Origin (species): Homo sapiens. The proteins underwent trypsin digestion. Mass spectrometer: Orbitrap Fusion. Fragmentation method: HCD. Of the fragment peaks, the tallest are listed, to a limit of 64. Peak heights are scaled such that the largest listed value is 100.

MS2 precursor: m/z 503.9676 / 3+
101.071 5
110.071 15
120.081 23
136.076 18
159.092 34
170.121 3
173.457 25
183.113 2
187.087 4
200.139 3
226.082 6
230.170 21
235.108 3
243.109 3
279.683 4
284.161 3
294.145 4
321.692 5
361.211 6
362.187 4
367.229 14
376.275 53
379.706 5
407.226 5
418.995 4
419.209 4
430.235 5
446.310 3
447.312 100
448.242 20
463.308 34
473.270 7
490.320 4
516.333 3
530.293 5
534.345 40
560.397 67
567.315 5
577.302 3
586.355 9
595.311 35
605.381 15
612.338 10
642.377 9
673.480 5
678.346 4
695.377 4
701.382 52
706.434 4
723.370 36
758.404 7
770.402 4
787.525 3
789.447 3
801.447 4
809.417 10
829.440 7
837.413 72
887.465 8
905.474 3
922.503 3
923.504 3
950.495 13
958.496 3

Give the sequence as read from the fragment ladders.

In neutral form, the 3+ precursor at m/z 503.9676 has a mass of 1508.881 Da.

y-ion ladder, read starting at the C-terminus, from H2O plus a proton (19.018):
y1 376.275: +357.257 = K(+229.16)
y2 447.312: +71.037 = A
y3 560.397: +113.085 = L/I
y4 673.480: +113.083 = L/I
y5 787.525: +114.045 = N
Remaining mass between the last y ion and MH+: 722.36 = a gap, left open

b fragments, read from the N-terminus, starting with one proton (1.007):
b1 361.211: +360.204 = M with the terminal +229.16
b2 448.242: +87.031 = S
b3 595.311: +147.069 = F
b4 723.370: +128.059 = Q
b5 837.413: +114.043 = N
b6 950.495: +113.082 = L/I
The gap from the last b ion to the whole peptide (MH+, less water) is 541.38, which corresponds to a gap, left open

The peptide assignment is (+229.16)-MSFQNLLAK(+229.16), for which the calculated mass is 1508.879 Da. The steps do not tell L from I, so the letters chosen there are not shown by the ladders.

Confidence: almost certain
Assigned peaks: Imm-Q at 101.071, Imm-F at 120.081, cleaved tag at 230.170, int SF at 235.108, int QN at 243.109, b1 at 361.211, y1 at 376.275, b2-H2O at 430.235, y2 at 447.312, b2 at 448.242, y3 at 560.397, a3 at 567.315, b3-H2O at 577.302, b3 at 595.311, y4 at 673.480, a4 at 695.377, b4 at 723.370, y5 at 787.525, a5 at 809.417, b5 at 837.413, a6 at 922.503, a6 isotope at 923.504, b6 at 950.495